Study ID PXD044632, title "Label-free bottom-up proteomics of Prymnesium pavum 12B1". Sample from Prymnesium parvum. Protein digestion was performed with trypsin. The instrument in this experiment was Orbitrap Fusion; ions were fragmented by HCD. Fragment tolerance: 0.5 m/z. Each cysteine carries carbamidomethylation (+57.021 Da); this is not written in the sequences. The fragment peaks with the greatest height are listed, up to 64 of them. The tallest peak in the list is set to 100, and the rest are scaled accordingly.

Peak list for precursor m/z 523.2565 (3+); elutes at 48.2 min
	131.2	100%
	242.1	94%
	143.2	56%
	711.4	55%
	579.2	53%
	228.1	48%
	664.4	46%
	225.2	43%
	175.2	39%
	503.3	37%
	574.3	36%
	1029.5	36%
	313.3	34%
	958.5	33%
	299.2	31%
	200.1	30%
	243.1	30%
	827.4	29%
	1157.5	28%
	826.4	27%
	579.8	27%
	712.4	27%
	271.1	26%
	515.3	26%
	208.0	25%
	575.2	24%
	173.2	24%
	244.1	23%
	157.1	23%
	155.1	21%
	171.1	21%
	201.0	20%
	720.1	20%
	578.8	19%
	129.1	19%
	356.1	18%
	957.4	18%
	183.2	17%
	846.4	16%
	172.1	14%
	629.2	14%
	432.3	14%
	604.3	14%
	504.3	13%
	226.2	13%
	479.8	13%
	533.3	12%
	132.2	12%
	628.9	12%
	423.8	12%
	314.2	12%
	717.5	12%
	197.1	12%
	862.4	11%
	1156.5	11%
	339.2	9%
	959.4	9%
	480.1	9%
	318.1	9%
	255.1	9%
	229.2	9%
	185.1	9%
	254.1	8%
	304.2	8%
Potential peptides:
* LQAVGAAMDHAAQER | 0.99
Modifications: none
Chemical formula: C64H106N22O22S
Theoretical neutral mass: 1566.7573 Da
Mass error: -6.1 ppm
Matched intensity: 34%
Bond coverage: 11 of 14
Source protein: Uncharacterized protein (AB1Y20_007492, A0AB34IVK8)
Species: Prymnesium parvum
Neutral mass: 1566.748 Da
Stretches of unproven order: L1-Q2, G5-A7
Fragment ions: 175.2 -> y1 +R, 304.2 -> y2 +E, 432.3 -> y3 +Q, 503.3 -> y4 +A, 574.3 -> y5 +A, 711.4 -> y6 +H, 826.4 -> y7 +D, 957.4 -> y8 +M, 1156.5 -> y11 +GAA, 579.2 -> y11²⁺, 242.1 -> b2 +LQ, 313.3 -> b3 +A, 533.3 -> b11²⁺, 225.2 -> b2-NH3, 157.1 -> y1-H2O or b3²⁺, 504.3 -> y4 isotope, 712.4 -> y6 isotope